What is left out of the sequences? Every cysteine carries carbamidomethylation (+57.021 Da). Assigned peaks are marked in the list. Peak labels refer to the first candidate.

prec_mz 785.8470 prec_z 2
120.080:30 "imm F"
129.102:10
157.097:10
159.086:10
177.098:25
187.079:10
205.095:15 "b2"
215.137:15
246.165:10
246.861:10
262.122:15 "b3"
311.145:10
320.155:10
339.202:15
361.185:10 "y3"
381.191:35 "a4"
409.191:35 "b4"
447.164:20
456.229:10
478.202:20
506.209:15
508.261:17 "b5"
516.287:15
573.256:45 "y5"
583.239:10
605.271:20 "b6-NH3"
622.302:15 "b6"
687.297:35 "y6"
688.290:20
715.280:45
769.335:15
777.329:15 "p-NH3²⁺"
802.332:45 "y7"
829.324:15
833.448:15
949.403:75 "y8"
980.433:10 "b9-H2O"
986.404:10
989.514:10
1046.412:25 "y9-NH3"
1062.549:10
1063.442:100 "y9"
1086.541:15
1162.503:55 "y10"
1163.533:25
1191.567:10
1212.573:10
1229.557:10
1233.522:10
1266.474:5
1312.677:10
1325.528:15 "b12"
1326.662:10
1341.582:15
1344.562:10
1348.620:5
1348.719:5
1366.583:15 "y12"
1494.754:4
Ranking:
  GFGFVNFDNPDDAR: very strong, 99%
Modified residues: none; Molecular formula: C70H95N19O23; Precursor error: -3.4 ppm; Bond coverage: 10 of 13; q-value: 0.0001; From protein: Polyadenylate-binding protein (CEY00_Acc16902, A0A2R6PXM2); Residues: 233-246; Species: Actinidia chinensis

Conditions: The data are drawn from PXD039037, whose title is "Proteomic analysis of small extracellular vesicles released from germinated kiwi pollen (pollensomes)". Organism(s): Actinidia chinensis. Sample details: material: extracellular vesicles from pollen; treatment: germinated pollen; medium: germination medium (10% sucrose, boric acid, calcium nitrate). The proteins were cleaved with trypsin. Analysis was carried out on TripleTOF 6600.